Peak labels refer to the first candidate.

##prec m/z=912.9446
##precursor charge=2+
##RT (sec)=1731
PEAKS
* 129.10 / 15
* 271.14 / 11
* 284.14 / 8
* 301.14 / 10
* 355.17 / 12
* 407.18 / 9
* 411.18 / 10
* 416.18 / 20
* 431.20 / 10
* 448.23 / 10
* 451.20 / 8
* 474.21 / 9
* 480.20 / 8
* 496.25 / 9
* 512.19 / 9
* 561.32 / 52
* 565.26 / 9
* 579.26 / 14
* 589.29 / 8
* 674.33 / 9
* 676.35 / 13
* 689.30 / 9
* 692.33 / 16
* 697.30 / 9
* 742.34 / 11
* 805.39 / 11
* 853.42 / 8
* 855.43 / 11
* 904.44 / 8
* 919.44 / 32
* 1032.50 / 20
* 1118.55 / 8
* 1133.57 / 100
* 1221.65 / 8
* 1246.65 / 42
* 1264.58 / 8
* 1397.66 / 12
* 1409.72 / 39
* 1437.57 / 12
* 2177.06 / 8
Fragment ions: {"448.23": "y3", "561.32": "y4", "676.35": "y5", "805.39": "y6", "919.44": "y7", "1032.50": "y8", "1133.57": "y9", "1246.65": "y10", "1409.72": "y11", "855.43": "y14^2", "416.18": "b4", "692.33": "b6", "1264.58": "b11", "431.20": "y3-NH3", "674.33": "b6-H2O", "904.44": "precursor-NH3^2"}
Proposed peptides:
1) DGKDYLTLNEDLRSW: very high, 99%
Molecular formula: C80H121N21O28
Monoisotopic mass: 1823.8690 Da
Mass error: +3.1 ppm
Matched intensity: 63%
Bond coverage: 10 of 14
Species: Homo sapiens
Stretches of unproven order: G2-D4, R13-W15

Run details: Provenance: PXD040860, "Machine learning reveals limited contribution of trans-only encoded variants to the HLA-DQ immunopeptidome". Biological source: Homo sapiens. Experimental condition: run type: fraction series; strain: IHW09093; material: HLA-homozygous B lymphoblastoid cells; medium: RPMI with 15% fetal bovine serum and sodium pyruvate; extract: HLA-DQ-bound peptides (SPVL3 antibody affinity eluate); fraction: RP-HPLC fraction 23. The experiment did not involve protease digestion of the sample. Source instrument: TripleTOF 5600.